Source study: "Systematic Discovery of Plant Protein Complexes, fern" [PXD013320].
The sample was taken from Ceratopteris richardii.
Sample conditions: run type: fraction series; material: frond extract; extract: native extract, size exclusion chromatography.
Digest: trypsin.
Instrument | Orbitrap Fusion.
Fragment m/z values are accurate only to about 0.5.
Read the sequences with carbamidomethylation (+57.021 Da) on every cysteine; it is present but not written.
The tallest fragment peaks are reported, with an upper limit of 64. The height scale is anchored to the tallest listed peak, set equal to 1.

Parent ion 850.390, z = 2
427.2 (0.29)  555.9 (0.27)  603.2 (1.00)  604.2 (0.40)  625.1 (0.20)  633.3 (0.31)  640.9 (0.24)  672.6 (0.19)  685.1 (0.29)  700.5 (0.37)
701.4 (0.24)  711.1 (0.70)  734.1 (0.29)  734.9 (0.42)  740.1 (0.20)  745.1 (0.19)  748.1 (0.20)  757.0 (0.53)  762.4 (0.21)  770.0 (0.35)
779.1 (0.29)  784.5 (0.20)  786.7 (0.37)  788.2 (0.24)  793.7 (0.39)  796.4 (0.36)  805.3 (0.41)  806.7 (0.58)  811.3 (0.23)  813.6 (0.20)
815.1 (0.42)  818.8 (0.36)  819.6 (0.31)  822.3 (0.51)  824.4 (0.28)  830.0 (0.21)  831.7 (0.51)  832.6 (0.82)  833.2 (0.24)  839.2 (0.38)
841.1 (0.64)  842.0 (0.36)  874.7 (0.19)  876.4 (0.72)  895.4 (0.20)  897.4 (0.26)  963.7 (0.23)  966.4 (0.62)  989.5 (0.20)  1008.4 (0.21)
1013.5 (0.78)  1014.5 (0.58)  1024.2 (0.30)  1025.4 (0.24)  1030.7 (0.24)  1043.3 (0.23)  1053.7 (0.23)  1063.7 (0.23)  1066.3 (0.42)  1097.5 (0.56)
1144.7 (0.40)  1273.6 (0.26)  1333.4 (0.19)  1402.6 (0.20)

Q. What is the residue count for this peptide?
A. Peptide length = 15 residues.

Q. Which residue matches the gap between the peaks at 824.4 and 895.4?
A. A gap of 71.0 fits alanine (A), residue mass 71.0.

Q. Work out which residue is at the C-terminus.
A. R (arginine).

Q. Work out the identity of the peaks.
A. y(5) at 603.2 | y(6) +M at 734.1 | y(7) +A at 805.3 | y(8) +A at 876.4 | y(9) +H at 1013.5 | y(10) +M at 1144.7 | y(11) +E at 1273.6 | b(4) at 427.2 | b(7) +EMH at 824.4 | b(8) +A at 895.4 | b(9) +A at 966.4 | b(10) +M at 1097.5 | p-H2O++ at 841.1 | y(5) isotope at 604.2 | y(9) isotope at 1014.5

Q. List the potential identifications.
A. (+42.01)-AELAEMHAAMPTTER
Probability: 0.99
Other candidates: n/a

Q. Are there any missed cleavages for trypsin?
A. None.